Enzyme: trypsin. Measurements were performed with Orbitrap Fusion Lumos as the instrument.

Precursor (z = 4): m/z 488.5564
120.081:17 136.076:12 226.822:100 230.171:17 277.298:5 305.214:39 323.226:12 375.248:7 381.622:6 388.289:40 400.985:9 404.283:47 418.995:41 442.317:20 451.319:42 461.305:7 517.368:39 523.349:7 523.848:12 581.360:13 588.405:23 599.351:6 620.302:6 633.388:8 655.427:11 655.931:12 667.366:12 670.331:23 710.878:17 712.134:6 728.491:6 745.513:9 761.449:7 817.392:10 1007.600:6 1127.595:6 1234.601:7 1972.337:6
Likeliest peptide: [+304.2071]-VLATTDYK[+304.2071]K[+304.2071]
Conf.: 99%
PTMs: a TMTpro tag on the N-terminus, a TMTpro tag on K8 and a TMTpro tag on K9
Theoretical neutral mass: 1950.1971 Da
Matched intensity: 37%
Fragment ions:
120.081 17 unknown
136.076 12 imm(Y)
226.822 100 unknown
230.171 17 unknown
277.298 5 unknown
305.214 39 cleaved tag
323.226 12 unknown
375.248 7 unknown
381.622 6 unknown
388.289 40 unknown
400.985 9 unknown
404.283 47 b1
418.995 41 unknown
442.317 20 y2++
451.319 42 y1
461.305 7 unknown
517.368 39 b2
523.349 7 unknown
523.848 12 y3++
581.360 13 y4++
588.405 23 b3
599.351 6 unknown
620.302 6 unknown
633.388 8 unknown
655.427 11 unknown
655.931 12 unknown
667.366 12 unknown
670.331 23 unknown
710.878 17 unknown
712.134 6 unknown
728.491 6 unknown
745.513 9 unknown
761.449 7 unknown
817.392 10 unknown
1007.600 6 unknown
1127.595 6 unknown
1234.601 7 unknown
1972.337 6 unknown